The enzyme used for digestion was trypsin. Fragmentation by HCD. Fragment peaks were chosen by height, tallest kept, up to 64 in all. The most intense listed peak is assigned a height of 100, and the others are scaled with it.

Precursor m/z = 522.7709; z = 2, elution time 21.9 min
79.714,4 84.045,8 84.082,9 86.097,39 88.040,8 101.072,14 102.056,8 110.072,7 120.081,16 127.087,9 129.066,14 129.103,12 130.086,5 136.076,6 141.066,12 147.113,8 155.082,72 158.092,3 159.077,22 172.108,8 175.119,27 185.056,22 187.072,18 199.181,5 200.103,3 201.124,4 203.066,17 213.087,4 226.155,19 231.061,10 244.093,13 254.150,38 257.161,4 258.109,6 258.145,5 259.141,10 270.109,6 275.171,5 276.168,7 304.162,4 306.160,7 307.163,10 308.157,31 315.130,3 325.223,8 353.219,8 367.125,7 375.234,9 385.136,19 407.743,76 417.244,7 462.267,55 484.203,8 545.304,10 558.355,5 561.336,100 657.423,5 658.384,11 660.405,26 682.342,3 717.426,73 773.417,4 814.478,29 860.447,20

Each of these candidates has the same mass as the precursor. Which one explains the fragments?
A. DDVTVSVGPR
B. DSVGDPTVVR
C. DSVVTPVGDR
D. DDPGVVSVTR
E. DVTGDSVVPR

Choice D, DDPGVVSVTR. Matched fragment ions of the b and y series: 4 for A, 2 for B, 2 for C, 12 for D and 1 for E.

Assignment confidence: 0.99
Peaks accounted for: [(88.040, "a(1)"), (127.087, "internal PG-CO"), (155.082, "internal PG"), (158.092, "y(1)-NH3"), (175.119, "y(1)"), (201.124, "internal VT"), (203.066, "a(2)"), (213.087, "internal DP"), (231.061, "b(2)"), (254.150, "internal PGV"), (259.141, "y(2)-NH3"), (270.109, "internal DPG"), (276.168, "y(2)"), (353.219, "internal PGVV"), (367.125, "b(4)-H2O"), (375.234, "y(3)"), (385.136, "b(4)"), (407.743, "y(8)++"), (462.267, "y(4)"), (484.203, "b(5)"), (561.336, "y(5)"), (660.405, "y(6)"), (717.426, "y(7)"), (814.478, "y(8)")]